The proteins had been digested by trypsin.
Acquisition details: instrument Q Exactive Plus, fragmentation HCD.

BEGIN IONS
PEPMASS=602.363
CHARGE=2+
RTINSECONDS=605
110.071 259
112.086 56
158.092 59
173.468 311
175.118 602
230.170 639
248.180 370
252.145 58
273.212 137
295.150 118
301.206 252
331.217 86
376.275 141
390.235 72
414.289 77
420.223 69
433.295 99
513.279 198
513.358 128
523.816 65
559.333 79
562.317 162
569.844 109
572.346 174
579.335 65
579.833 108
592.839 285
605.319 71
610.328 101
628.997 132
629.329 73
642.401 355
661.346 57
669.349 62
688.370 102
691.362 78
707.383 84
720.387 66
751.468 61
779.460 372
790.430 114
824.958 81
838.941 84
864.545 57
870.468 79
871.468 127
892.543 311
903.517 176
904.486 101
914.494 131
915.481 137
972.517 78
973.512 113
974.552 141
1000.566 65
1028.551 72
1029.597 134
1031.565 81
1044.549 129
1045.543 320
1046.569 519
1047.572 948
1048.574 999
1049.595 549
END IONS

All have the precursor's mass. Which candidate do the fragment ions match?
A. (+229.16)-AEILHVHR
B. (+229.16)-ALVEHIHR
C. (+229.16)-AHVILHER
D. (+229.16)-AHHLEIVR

B
Matching the b and y ions to the spectrum gives 5 for A, 13 for B, 4 for C and 4 for D.

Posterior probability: 99%
Identified fragments:
tag ion 230.170
y1 175.118
b5 779.460
b4 642.401
b6 892.543
imm H 110.071
b1 301.206
y7 903.517
y4 562.317
a1 273.212
b7 1029.597
b3 513.358
y2-NH3 295.150
y6 790.430
y5 691.362
b2 414.289
b5(2+) 390.235
a5 751.468
y1-NH3 158.092
a6 864.545
imm R-NH3 112.086